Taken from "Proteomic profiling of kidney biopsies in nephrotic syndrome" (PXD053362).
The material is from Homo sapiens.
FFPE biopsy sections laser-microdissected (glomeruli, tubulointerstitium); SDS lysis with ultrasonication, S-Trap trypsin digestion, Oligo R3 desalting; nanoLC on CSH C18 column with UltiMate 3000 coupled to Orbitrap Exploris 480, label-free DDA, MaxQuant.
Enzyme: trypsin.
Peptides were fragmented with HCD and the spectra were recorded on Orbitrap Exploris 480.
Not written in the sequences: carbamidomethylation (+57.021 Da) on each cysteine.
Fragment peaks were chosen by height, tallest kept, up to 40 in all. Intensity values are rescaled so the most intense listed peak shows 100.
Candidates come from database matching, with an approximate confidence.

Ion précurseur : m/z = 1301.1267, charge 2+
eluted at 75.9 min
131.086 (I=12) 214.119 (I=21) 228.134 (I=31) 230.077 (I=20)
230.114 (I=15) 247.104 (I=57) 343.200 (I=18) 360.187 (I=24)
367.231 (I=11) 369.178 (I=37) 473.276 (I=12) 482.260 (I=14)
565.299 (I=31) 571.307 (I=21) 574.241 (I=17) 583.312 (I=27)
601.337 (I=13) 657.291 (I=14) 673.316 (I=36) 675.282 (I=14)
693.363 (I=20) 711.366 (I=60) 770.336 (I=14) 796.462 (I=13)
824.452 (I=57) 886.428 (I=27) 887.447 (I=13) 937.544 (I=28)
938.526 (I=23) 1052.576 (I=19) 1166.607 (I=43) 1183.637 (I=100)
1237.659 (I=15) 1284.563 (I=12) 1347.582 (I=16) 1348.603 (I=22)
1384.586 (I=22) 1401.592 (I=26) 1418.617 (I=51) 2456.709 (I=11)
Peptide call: NVSTGDVNVEM(ox)NAAPGVDLTQLLNN - 90%
Modified residues: oxidation on M11
Chemical formula: C107H177N31O42S
Precursor error: +0.0 ppm
Matched intensity: 61%
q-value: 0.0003
Source protein: Keratin, type I cytoskeletal 10 (KRT10, P13645)
Location: 296-320
Protein's organism: Homo sapiens
Observed mass: 2600.239 Da
Cleavage: one end was not made by the enzyme
Stretches of unproven order: N1-V2, S3-D6, N8-V9, E10-A13, P15-T20
Ions assigned:
mz,ion
1183.637,y11
247.104,y2
1418.617,b14
1166.607,y11-17
369.178,internal PGVD
673.316,b7
228.134,internal LN
886.428,b9
583.312,internal PGVDLT
1401.592,b14-17
360.187,y3
214.119,b2
230.077,y2-17
343.200,internal LTQ
574.241,b6
1347.582,b13
230.114,internal TQ
1237.659,y12-17
770.336,b8-17
482.260,internal PGVDL
601.337,y5
473.276,y4